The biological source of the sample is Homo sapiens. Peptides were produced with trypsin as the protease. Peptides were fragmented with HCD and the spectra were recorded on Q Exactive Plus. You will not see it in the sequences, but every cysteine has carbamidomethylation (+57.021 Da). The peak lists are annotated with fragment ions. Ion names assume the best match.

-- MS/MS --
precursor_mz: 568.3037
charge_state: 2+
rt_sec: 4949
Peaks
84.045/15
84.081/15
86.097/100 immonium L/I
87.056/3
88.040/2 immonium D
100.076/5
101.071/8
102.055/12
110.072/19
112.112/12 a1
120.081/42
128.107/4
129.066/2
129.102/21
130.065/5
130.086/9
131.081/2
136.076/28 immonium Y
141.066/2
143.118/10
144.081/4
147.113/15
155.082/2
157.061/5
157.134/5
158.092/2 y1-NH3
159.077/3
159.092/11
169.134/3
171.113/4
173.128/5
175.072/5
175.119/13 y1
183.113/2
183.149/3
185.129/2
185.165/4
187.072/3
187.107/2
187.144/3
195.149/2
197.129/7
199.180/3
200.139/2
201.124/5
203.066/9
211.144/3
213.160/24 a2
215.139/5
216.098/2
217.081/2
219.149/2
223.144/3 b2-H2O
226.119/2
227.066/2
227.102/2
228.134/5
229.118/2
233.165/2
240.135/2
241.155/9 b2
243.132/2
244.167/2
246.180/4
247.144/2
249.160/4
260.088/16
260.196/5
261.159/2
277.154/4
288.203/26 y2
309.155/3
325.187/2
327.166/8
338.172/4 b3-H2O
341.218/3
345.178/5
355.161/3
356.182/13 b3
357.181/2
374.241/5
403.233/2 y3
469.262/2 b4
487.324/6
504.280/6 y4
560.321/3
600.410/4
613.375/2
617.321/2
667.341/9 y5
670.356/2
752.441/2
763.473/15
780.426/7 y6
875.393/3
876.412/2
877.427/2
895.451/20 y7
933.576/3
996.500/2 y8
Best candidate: (+26)-ITDLYTDLR (0.85) or none of these (0.15)
Theoretical neutral mass: 1134.5921 Da | Precursor mass error: +0.7 ppm | Intensity explained: 40% | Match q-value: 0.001 | Protein match: Spectrin beta chain, non-erythrocytic 1 (SPTBN1, Q01082) | Residues: 75-83 | Observed mass: 1134.593 Da